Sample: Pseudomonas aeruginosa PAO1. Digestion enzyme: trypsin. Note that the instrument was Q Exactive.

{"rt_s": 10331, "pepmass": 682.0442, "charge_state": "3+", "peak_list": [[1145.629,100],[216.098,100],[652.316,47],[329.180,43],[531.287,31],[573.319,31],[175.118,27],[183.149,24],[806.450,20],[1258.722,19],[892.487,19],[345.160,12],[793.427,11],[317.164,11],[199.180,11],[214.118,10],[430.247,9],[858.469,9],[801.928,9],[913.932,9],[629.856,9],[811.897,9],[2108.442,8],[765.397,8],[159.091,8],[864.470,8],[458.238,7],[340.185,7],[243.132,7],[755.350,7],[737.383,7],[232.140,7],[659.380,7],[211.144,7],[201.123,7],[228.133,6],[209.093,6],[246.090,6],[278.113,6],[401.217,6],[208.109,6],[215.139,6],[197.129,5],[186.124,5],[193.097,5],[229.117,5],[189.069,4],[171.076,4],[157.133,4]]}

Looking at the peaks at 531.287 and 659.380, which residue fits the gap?
Between the peaks lies a gap of 128.093, matching lysine (K), for which the residue mass is 128.095.

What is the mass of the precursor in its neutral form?
Applying (m/z − 1.00728) × 3 yields 2043.111 Da.

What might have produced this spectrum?
TNLIGMGVLPLEFKPGTTR 99%

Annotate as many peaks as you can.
{"175.118": "y1", "183.149": "internal LP-CO", "189.069": "internal GM", "211.144": "internal LP", "215.139": "internal LE-CO", "216.098": "b2", "228.133": "internal NL", "243.132": "internal LE", "246.090": "internal GMG", "329.180": "b3", "340.185": "internal PLE", "345.160": "internal GMGV", "430.247": "internal FKPG", "531.287": "y5", "573.319": "y10++", "629.856": "y11++", "659.380": "y6", "793.427": "y15-NH3++", "801.928": "y15++", "806.450": "y7", "858.469": "y16++", "1145.629": "y10", "1258.722": "y11"}

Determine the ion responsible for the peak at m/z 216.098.
Peak m/z 216.098 -> b2: the first 2 residues (TN), charge 1+.

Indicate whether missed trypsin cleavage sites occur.
Zero missed sites.